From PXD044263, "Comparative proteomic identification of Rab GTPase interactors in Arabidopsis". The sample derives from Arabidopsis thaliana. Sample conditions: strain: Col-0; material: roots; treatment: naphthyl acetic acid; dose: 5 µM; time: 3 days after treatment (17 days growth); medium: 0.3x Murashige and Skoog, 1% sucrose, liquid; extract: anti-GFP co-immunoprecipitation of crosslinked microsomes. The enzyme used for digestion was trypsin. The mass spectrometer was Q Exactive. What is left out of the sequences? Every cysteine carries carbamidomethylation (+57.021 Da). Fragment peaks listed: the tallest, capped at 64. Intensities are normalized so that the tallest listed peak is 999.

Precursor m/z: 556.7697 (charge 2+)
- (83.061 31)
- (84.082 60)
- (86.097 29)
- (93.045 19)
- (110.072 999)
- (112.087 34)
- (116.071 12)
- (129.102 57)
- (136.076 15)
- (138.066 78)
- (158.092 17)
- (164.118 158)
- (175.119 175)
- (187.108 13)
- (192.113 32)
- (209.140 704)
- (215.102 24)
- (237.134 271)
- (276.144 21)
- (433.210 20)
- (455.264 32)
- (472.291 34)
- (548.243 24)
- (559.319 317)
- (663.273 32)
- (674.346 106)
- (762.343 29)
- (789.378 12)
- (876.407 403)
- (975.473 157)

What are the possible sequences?
HVSDDSPTVR
Match confidence: 99%

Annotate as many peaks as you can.
175.119 (y1), 472.291 (y4), 559.319 (y5), 674.346 (y6), 789.378 (y7), 876.407 (y8), 975.473 (y9), 237.134 (b2), 158.092 (y1-NH3), 455.264 (y4-NH3), 209.140 (a2), 187.108 (VS internal), 110.072 (H immonium), 112.087 (R-NH3 immonium)

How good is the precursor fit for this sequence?
Error -0.9 ppm vs. calculated m/z 556.7702.

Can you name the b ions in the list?
b2.

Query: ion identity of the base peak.
The ion at m/z 110.072 is H immonium, corresponding to the immonium ion of histidine.

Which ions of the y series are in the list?
y1, y4, y5, y6, y7, y8 and y9.